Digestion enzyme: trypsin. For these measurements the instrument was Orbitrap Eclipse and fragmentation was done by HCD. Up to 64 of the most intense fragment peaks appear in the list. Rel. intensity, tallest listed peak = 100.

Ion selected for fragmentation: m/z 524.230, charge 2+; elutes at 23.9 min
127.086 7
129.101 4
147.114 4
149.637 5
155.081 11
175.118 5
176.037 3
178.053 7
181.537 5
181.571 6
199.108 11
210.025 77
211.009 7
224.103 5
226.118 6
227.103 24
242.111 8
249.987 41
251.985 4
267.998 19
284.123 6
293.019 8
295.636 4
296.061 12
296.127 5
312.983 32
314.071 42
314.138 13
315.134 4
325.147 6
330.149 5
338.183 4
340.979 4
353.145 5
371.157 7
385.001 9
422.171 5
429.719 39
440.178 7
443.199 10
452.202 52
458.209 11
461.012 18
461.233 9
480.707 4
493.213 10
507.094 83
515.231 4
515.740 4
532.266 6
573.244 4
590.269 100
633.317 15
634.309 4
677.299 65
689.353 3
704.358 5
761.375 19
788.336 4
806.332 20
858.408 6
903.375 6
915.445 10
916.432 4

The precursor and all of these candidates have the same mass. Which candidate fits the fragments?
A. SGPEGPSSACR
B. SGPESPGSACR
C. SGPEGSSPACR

Choice B, SGPESPGSACR.

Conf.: high
Fragment ions:
| m/z | ion |
|---|---|
| 590.27 | y(6) |
| 677.30 | y(7) |
| 452.20 | y(9)++ |
| 806.33 | y(8) |
| 443.20 | y(9)-H2O++ |
| 493.21 | y(5) |
| 242.11 | b(3) |
| 371.16 | b(4) |
| 440.18 | b(5)-H2O |
| 903.38 | y(9) |
| 284.12 | int(GPE) |
| 353.15 | b(4)-H2O |
| 175.12 | y(1) |
| 224.10 | b(3)-H2O |
| 330.15 | y(7)-H2O++ |
| 788.34 | y(8)-H2O |
| 515.23 | parent-H2O++ |
| 480.71 | y(10)++ |
| 573.24 | y(6)-NH3 |
| 295.64 | y(6)++ |